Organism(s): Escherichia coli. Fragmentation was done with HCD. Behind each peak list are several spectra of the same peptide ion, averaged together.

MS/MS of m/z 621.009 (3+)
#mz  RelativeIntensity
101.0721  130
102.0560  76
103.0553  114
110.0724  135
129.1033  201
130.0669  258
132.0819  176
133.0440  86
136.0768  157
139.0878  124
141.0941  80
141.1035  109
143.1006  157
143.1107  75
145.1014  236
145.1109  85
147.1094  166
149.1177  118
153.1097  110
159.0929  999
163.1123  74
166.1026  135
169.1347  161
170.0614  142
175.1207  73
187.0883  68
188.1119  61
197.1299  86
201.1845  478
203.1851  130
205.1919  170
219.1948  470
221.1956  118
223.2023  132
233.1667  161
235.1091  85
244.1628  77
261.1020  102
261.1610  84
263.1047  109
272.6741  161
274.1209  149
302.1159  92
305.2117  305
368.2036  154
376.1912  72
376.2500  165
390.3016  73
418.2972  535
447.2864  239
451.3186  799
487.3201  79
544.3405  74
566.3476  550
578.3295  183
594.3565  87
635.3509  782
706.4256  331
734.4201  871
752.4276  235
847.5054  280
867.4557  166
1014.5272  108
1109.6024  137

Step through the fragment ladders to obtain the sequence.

The precursor appears at m/z 621.009 with charge 3+; its neutral mass is 1860.005 Da.

Starting from water plus a proton (19.018), the y series reads from the C-terminus:
y1 451.3186: +432.3008 = K(+304.21)
y2 566.3476: +115.0290 = D
y3 752.4276: +186.0800 = W
y4 867.4557: +115.0281 = D
y5 1014.5272: +147.0715 = F
MH+ minus the last y ion: 846.49 = a gap, not read here

b series, N-terminal residue first, counted from a proton (1.007):
b1 418.2972: +417.2899 = L/I with the terminal +304.21
b(n) 578.3295: +160.0323 = possibly C + G
b(n) 635.3509: +57.0214 = G
b(n) 734.4201: +99.0692 = V
b(n) 847.5054: +113.0853 = L/I
b(n) 1109.6024: +262.0970 = possibly D + F, or M + M
Last b -> MH+ - H2O (whole peptide): 733.40 = a gap, not read here

Partial sequence: (+304.21)-L[160.0323 Da]GVLFDWDK(+304.21). Read L as L or I.

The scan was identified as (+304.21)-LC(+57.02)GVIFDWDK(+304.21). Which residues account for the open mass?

160.0323: C(+57.02), 160.031 by calculation
The whole peptide comes to 1860.007 Da, against 1860.005 measured.

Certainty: high, 99%
Peaks accounted for:
mz,ion
159.0929,imm. W
734.4201,b4+
451.3186,y1+
635.3509,b3+
566.3476,y2+
418.2972,b1+
706.4256,a4+
305.2117,tag ion
847.5054,b5+
752.4276,y3+
578.3295,b2+
867.4557,y4+
233.1667,internal IF-CO
368.2036,y3-NH3++
274.1209,internal DW-CO
1109.6024,b7+
263.1047,internal FD
1014.5272,y5+
302.1159,internal DW
133.0440,imm. C(cam)
235.1091,internal FD-CO
261.1610,internal IF
390.3016,a1+
376.1912,internal IFD